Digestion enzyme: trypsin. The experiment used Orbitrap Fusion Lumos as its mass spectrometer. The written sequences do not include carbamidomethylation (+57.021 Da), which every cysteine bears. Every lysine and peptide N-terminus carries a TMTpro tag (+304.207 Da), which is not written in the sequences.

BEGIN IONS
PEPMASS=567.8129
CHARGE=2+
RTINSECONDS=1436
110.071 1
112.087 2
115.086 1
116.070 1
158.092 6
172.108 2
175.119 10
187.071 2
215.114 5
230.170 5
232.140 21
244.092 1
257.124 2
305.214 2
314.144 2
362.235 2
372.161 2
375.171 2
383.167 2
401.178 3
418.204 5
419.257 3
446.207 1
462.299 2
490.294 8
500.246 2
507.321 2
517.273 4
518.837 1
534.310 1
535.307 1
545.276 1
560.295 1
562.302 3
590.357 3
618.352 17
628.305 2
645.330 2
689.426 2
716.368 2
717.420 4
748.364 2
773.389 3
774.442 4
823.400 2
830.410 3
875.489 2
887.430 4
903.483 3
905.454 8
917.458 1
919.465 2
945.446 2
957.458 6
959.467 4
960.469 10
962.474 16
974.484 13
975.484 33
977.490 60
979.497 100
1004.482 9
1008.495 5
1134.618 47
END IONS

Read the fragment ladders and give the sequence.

The neutral mass calculated from the precursor m/z 567.8129 and charge 2+ is 1133.611 Da.

From the C-terminus, the y series, with water plus one proton (19.018) as its origin:
y1 175.119: +156.101 = R
y2 232.140: +57.021 = G
y 418.204: +186.064 = perhaps W, or A + D, or E + G (order unknown)
y 517.273: +99.069 = V
y 645.330: +128.057 = Q
y 716.368: +71.038 = A
y 773.389: +57.021 = G
Subtracting the last y ion from MH+: 361.23 = G with the terminal +304.21

The b series is read from the N-terminus and starts from a proton (1.007):
b1 362.235: +361.228 = G with the terminal +304.21
b2 419.257: +57.022 = G
b3 490.294: +71.037 = A
b4 618.352: +128.058 = Q
b5 717.420: +99.068 = V
b6 774.442: +57.022 = G
b7 903.483: +129.041 = E
Step from the final b ion to the whole peptide (MH+ - H2O): 213.12 = perhaps G + R, or N + V (order unknown)

The sequence assigned to this spectrum is GGAQVGEGR, and its computed mass is 1133.611 Da.

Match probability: 0.99
Annotation: 112.09 -> imm(R-NH3); 158.09 -> y1-NH3; 175.12 -> y1; 215.11 -> y2-NH3; 232.14 -> y2; 244.09 -> GEG internal; 257.12 -> GAQ internal; 305.21 -> intact tag; 362.24 -> b1; 401.18 -> y4-NH3; 418.20 -> y4; 419.26 -> b2; 462.30 -> a3; 490.29 -> b3; 500.25 -> y5-NH3; 517.27 -> y5; 590.36 -> a4; 618.35 -> b4; 628.31 -> y6-NH3; 645.33 -> y6; 689.43 -> a5; 716.37 -> y7; 717.42 -> b5; 773.39 -> y8; 774.44 -> b6; 875.49 -> a7; 903.48 -> b7; 1134.62 -> precursor